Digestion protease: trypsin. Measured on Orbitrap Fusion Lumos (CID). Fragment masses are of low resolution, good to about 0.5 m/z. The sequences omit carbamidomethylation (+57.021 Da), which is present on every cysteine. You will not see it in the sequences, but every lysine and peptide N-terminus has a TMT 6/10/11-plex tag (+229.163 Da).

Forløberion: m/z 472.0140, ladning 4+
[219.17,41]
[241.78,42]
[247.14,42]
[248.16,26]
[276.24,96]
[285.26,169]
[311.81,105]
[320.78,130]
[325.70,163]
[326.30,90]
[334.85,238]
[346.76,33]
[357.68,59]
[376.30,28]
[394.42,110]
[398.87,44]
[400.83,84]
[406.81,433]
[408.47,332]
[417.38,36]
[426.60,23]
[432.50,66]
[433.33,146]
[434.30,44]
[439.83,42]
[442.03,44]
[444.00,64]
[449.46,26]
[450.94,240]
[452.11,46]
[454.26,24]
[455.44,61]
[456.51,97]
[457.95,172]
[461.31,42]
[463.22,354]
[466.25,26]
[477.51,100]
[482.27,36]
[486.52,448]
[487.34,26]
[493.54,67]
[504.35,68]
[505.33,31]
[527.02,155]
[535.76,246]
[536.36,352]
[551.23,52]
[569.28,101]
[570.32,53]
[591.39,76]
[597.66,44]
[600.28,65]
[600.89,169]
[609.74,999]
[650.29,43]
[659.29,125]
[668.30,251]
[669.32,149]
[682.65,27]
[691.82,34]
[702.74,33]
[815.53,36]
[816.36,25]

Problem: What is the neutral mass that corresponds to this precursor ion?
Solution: Applying (m/z − 1.00728) × 4 yields 1884.027 Da.

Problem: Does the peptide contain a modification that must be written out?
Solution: No.

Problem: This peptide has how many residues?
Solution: 14 amino acid residues.

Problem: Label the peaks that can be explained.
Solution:
376.30 → y1 +K
433.33 → y2 +G
504.35 → y3 +A
591.39 → y4 +S
450.94 → y7++ +AHT
486.52 → y8++ +A
535.76 → y9++ +V
609.74 → y10++ +F
406.81 → y10+++
659.29 → y11++ +V
482.27 → b2 +HD
569.28 → b3 +S
285.26 → b3++
668.30 → b4 +V
334.85 → b4++
815.53 → b5 +F
408.47 → b5++
457.95 → b6++ +V
477.51 → y8-H2O++
527.02 → y9-H2O++
551.23 → b3-H2O
454.26 → a2
434.30 → y2 iso1
505.33 → y3 iso1

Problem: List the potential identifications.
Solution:
1) HDSVFVAAHTSAGK [high]

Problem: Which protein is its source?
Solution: Superkiller complex protein 2 (SKIC2, Q15477), residues 325 to 338.

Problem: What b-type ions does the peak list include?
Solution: b2, b3, b4, b5 and b6.

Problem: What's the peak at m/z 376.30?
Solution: It is y1 at m/z 376.30: the last residue (K), charge 1+.